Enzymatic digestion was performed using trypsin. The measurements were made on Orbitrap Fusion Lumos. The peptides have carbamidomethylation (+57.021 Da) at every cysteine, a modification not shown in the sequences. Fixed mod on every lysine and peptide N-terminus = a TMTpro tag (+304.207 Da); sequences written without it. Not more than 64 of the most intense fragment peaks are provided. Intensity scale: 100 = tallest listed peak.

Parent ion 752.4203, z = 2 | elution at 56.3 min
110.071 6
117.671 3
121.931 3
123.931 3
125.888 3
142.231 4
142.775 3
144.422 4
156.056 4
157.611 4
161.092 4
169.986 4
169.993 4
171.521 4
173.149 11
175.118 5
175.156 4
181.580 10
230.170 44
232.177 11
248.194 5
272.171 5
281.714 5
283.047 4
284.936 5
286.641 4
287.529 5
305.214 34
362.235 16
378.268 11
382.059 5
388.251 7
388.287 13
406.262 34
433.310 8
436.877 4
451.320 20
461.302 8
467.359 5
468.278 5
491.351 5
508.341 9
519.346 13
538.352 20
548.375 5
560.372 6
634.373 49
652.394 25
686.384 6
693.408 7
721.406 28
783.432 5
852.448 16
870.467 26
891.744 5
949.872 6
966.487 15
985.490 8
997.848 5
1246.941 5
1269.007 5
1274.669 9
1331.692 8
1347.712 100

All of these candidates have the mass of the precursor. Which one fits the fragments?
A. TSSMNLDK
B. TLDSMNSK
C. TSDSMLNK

It's B: TLDSMNSK. b and y ions matched: 2 for A, 12 for B and 2 for C.

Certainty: 0.99
Peak assignments: 634.373 [b3], 406.262 [b1], 305.214 [whole tag], 721.406 [b4], 870.467 [y5], 652.394 [y3], 538.352 [y2], 451.320 [y1], 852.448 [b5], 966.487 [b6], 519.346 [b2], 378.268 [a1], 985.490 [y6], 433.310 [y1-H2O], 693.408 [a4], 783.432 [y4], 491.351 [a2]